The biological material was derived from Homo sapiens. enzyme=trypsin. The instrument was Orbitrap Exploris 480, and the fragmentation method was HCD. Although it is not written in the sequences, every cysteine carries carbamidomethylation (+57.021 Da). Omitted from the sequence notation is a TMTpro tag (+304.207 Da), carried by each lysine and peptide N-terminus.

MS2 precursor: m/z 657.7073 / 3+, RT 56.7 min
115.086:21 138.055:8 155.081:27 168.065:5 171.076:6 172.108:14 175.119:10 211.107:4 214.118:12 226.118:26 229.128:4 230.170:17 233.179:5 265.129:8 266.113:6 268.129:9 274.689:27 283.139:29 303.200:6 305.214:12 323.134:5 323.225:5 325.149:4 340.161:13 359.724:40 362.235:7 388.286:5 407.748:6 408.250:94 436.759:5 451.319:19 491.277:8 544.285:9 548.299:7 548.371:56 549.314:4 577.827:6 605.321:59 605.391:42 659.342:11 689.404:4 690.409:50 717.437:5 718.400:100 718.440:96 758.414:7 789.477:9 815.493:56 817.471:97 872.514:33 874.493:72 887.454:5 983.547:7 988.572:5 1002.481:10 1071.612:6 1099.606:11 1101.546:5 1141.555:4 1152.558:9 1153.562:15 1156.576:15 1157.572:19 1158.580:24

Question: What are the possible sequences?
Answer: {"GEGGIVGPQGPP(ox)GPK": 0.90}

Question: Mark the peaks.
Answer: 451.32 (y(1)); 548.37 (y(2)); 274.69 (y(2)++); 605.39 (y(3)); 303.20 (y(3)++); 718.44 (y(4)); 359.72 (y(4)++); 815.49 (y(5)); 408.25 (y(5)++); 872.51 (y(6)); 436.76 (y(6)++); 549.31 (y(8)++); 577.83 (y(9)++); 362.24 (b(1)); 491.28 (b(2)); 548.30 (b(3)); 605.32 (b(4)); 718.40 (b(5)); 817.47 (b(6)); 874.49 (b(7)); 1099.61 (b(9)); 983.55 (y(7)-NH3); 690.41 (a(5)); 789.48 (a(6)); 1071.61 (a(9)); 155.08 (GP internal); 171.08 (P(ox)G internal); 211.11 (PP(ox) internal); 226.12 (PQ internal); 268.13 (GPP(ox) internal); 283.14 (GPQ internal); 325.15 (GPP(ox)G internal); 340.16 (GPQG internal); 305.21 (tag ion)

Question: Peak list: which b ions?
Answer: b1, b2, b3, b4, b5, b6, b7 and b9.

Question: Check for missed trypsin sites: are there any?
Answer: No, none.

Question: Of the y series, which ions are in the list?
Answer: y1, y2, y3, y4, y5, y6, y8 and y9.

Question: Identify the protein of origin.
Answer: Collagen alpha-1(VIII) chain (COL8A1, P27658), residues 414 to 428.